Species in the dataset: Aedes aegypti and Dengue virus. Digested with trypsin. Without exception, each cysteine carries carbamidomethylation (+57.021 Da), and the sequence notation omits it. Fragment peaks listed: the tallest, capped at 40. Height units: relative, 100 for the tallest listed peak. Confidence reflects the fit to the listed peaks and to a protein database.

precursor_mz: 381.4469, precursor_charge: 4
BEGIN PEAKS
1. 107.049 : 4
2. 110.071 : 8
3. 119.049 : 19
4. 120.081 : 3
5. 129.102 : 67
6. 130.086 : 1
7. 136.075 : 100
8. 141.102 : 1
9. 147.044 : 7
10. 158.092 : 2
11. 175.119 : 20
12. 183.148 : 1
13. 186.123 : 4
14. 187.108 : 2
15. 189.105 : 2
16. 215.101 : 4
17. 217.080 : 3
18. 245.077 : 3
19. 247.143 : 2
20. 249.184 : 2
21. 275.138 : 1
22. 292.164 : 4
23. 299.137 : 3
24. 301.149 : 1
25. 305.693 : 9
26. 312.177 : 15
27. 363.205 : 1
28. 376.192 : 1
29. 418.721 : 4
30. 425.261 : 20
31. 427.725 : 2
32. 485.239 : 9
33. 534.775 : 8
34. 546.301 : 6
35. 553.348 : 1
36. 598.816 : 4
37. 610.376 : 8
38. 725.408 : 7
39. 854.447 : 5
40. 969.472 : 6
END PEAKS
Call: YYKVDEN(+0.98)GKIHR, 0.99
Modifications: deamidation on N7
Error: +0.6 ppm
Intensity explained: 68%
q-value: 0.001
Neutral mass: 1521.758 Da
Order not shown by the fragments: G8-K9
Peak assignments: 175.12 [y1], 312.18 [y2], 425.26 [y3], 610.38 [y5], 305.69 [y5²⁺], 725.41 [y6], 363.21 [y6²⁺], 854.45 [y7], 427.73 [y7²⁺], 969.47 [y8], 485.24 [y8²⁺], 534.78 [y9²⁺], 598.82 [y10²⁺], 158.09 [y1-NH3], 418.72 [y7-H2O²⁺], 299.14 [a2], 186.12 [internal GK], 187.11 [internal VD-CO], 215.10 [internal VD], 217.08 [internal DE-CO], 245.08 [internal DE], 292.16 [internal YK], 301.15 [internal N(+0.98)GK], 110.07 [imm. H], 136.08 [imm. Y]